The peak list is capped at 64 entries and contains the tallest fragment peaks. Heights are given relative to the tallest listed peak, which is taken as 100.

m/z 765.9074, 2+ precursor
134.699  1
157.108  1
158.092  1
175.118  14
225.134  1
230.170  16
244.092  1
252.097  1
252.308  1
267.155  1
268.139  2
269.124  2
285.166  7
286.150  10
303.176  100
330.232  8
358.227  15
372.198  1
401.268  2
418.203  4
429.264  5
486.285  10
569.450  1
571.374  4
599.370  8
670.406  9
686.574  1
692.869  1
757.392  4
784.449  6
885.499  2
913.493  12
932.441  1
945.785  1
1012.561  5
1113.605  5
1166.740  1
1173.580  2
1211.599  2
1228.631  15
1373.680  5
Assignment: (tmt)-QAGLANEVTDQR
Probability correct: 0.99
Modifications: a TMT 6/10/11-plex tag on the N-terminus; Chemical formula: C60[13C]4H108N19[15N]O23; Calculated monoisotopic mass: 1529.8001 Da; Precursor error: +0.1 ppm; Bonds covered: 11 of 11; Protein: Uncharacterized protein (CHLRE_04g217914v5, A0A2K3DTF4); Residues: 997-1008; Organism: Chlamydomonas reinhardtii
Assignments:
134.699  1 <?>
157.108  1 <y1-H2O>
158.092  1 <y1-NH3>
175.118  14 <y1>
225.134  1 <?>
230.170  16 <cleaved tag>
244.092  1 <internal-NE>
252.097  1 <?>
252.308  1 <?>
267.155  1 <?>
268.139  2 <?>
269.124  2 <?>
285.166  7 <y2-H2O>
286.150  10 <y2-NH3>
303.176  100 <y2>
330.232  8 <a1>
358.227  15 <b1>
372.198  1 <?>
401.268  2 <a2>
418.203  4 <y3>
429.264  5 <b2>
486.285  10 <b3>
569.450  1 <?>
571.374  4 <a4>
599.370  8 <b4>
670.406  9 <b5>
686.574  1 <?>
692.869  1 <?>
757.392  4 <precursor-NH3^2+>
784.449  6 <b6>
885.499  2 <a7>
913.493  12 <b7>
932.441  1 <y8>
945.785  1 <?>
1012.561  5 <b8>
1113.605  5 <b9>
1166.740  1 <?>
1173.580  2 <y11>
1211.599  2 <b10-NH3>
1228.631  15 <b10>
1373.680  5 <?>

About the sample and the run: Sample origin: Chlamydomonas reinhardtii. Recorded for this sample: method: TMT 6-plex, Q Exactive Plus. Digestion enzyme: trypsin. Fragmentation mode: HCD.